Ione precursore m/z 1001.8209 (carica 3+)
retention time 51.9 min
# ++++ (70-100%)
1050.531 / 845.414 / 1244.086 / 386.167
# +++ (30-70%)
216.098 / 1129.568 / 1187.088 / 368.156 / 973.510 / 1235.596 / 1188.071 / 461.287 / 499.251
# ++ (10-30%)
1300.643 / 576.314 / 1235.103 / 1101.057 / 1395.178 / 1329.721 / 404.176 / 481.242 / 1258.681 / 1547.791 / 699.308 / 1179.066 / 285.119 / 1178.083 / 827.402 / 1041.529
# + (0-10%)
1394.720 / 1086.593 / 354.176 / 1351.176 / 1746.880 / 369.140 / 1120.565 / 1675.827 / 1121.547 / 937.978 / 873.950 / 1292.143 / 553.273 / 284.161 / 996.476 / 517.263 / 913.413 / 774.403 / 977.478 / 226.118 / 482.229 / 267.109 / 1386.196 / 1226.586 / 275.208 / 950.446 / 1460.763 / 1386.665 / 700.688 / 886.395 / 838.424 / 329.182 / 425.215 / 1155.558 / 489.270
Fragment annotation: 275.208 = y2 +KK; 461.287 = y3 +W; 576.314 = y4 +D; 845.414 = y7 +PGD; 973.510 = y8 +K; 1086.593 = y9 +I; 1258.681 = y11 +AT; 1329.721 = y12 +A; 1460.763 = y13 +M; 1547.791 = y14 +S; 774.403 = y14++; 1675.827 = y15 +Q; 838.424 = y15++; 1746.880 = y16 +A; 873.950 = y16++; 937.978 = y17++ +Q; 1050.531 = y19++ +PQ; 1101.057 = y20++ +T; 1129.568 = y21++ +G; 1187.088 = y22++ +N[+0.9840]; 1244.086 = y23++ +N; 1300.643 = y24++ +I; 1351.176 = y25++ +T; 216.098 = b2 +NT; 404.176 = b4 +ST; 517.263 = b5 +I; 827.402 = y7-H2O; 1041.529 = y19-H2O++; 1120.565 = y21-H2O++; 1178.083 = y22-H2O++; 1235.103 = y23-H2O++; 1235.596 = y23-NH3++; 1292.143 = y24-NH3++; 285.119 = b3-H2O; 386.167 = b4-H2O; 499.251 = b5-H2O; 886.395 = b9-H2O; 489.270 = a5; 226.118 = int. PQ; 329.182 = int. TIN; 354.176 = int. PQQ; 425.215 = int. PQQA; 553.273 = int. PQQAQ; 699.308 = int. PGDDWK
Top candidate: NTSTINN[+0.9840]GTPQQAQSMAATIKPGDDWKK, probability 98%
Elemental formula: C126H203N37O46S | Calculated mass: 3002.4404 Da | Precursor error: +0.2 ppm | Matched intensity: 82% | Bonds covered: 21 of 27 | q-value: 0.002 | Source protein: Probable ATP-dependent RNA helicase DDX6 (Ddx6, P54823) | Protein positions: 47-74 | Observed mass: 3002.441 Da | Residues the ladder does not order: N1-T2, P10-Q11, A18-T19, P22-D24

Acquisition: The specimen is from Mus musculus. Proteins were digested with trypsin. The spectra come from Q Exactive HF-X, and fragmentation was by HCD.